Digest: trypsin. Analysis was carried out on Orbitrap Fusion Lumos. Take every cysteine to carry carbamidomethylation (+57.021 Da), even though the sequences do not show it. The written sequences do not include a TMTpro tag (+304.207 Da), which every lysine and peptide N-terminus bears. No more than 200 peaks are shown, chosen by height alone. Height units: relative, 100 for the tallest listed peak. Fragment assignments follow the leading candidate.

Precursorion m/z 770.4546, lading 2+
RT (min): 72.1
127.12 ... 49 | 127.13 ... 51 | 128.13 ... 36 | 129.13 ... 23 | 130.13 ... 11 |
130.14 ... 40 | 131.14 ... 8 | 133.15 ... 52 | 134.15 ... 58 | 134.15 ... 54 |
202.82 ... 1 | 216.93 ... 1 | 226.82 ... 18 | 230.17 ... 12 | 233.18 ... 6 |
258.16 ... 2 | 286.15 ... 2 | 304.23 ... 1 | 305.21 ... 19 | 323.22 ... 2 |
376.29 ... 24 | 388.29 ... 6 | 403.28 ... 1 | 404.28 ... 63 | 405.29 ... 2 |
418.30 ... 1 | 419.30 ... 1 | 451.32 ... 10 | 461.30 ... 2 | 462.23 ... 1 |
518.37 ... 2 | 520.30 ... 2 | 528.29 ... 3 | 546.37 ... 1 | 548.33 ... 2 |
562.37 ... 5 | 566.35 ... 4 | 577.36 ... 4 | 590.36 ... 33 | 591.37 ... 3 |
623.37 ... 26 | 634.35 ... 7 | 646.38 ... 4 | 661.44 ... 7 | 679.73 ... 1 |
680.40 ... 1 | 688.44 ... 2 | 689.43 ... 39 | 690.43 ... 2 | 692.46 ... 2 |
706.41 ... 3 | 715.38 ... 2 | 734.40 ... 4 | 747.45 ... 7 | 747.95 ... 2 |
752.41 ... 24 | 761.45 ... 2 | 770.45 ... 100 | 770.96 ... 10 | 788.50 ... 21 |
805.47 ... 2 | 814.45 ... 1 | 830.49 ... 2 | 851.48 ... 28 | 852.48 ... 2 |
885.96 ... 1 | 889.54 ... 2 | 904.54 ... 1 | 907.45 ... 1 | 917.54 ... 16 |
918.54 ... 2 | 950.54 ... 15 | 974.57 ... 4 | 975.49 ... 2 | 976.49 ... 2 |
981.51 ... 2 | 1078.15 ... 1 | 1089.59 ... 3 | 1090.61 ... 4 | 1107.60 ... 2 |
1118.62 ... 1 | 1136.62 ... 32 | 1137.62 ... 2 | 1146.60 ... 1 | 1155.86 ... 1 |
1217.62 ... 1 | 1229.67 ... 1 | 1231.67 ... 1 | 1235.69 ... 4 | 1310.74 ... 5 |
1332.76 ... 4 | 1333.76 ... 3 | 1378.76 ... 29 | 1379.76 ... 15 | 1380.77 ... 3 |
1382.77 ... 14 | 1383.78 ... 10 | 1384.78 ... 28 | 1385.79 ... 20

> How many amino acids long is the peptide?
8 residues in total.

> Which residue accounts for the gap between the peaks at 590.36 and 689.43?
The difference is 99.07, which corresponds to valine (V), residue mass 99.07.

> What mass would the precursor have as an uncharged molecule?
With 1.00728 as the proton mass, (m/z − 1.00728) × 2 = 1538.895 Da.

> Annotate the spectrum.
127.12 reporter, 127.13 reporter, 128.13 reporter, 129.13 reporter, 130.13 reporter, 130.14 reporter, 131.14 reporter, 133.15 reporter, 134.15 reporter, 134.15 reporter, 258.16 int. WV-CO, 286.15 int. WV, 305.21 tag ion, 376.29 a1, 404.28 b1, 405.29 b1 13C, 451.32 y1, 548.33 y2-H2O, 562.37 a2, 566.35 y2, 590.36 b2, 591.37 b2 13C, 623.37 y3, 661.44 a3, 689.43 b3, 690.43 b3 13C, 734.40 y4-H2O, 752.41 y4, 761.45 p-H2O++, 770.45 p++, 770.96 p++ 13C, 788.50 b4, 851.48 y5, 852.48 y5 13C, 917.54 b5, 918.54 b5 13C, 950.54 y6, 974.57 b6, 1089.59 b7, 1118.62 y7-H2O, 1136.62 y7, 1137.62 y7 13C

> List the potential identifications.
  VWVVEGS[Formyl]K: 90%

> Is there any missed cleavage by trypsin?
Missed sites: 0.

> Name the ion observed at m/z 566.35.
Peak m/z 566.35 -> y2: the last 2 residues (SK), charge 1+.

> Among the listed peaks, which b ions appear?
b1, b2, b3, b4, b5, b6 and b7.

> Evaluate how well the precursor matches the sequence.
The deviation from the calculated m/z of 770.4550 is -0.5 ppm.